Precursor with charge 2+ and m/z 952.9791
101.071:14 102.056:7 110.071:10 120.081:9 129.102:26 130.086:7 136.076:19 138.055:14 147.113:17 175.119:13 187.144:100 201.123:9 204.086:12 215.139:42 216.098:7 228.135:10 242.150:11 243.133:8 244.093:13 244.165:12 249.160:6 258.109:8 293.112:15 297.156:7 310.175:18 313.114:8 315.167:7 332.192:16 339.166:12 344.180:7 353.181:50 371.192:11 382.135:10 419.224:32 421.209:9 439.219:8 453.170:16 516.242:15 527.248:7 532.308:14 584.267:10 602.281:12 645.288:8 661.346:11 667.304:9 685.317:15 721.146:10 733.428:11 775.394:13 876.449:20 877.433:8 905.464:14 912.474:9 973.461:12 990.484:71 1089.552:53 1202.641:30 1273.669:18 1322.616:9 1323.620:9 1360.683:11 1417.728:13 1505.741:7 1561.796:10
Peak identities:
147.113	y1
332.192	y4
419.224	y5
532.308	y6
661.346	y7
775.394	y8
876.449	y9
990.484	y10
1089.552	y11
1202.641	y12
1273.669	y13
1417.728	y15
215.139	b2
344.180	b3
129.102	y1-H2O
130.086	y1-NH3
201.123	y2-NH3
315.167	y4-NH3
973.461	y10-NH3
527.248	b6-H2O
685.317	b8-H2O
187.144	a2
216.098	NT internal
243.133	IE internal
244.093	NE internal
102.056	E immonium
Peptide: TIEGSGSALVNTNELSGGAK, near certain, 99%
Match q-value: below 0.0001 | Source protein: Dynamin (shi, P27619) | Organism: Drosophila melanogaster | Neutral mass: 1903.944 Da | Residues the ladder does not order: T1-I2, G4-S5, G6-S7, G17-A19

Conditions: The sample material stems from Drosophila melanogaster. The proteins were cleaved with trypsin. Setup: Q Exactive, HCD.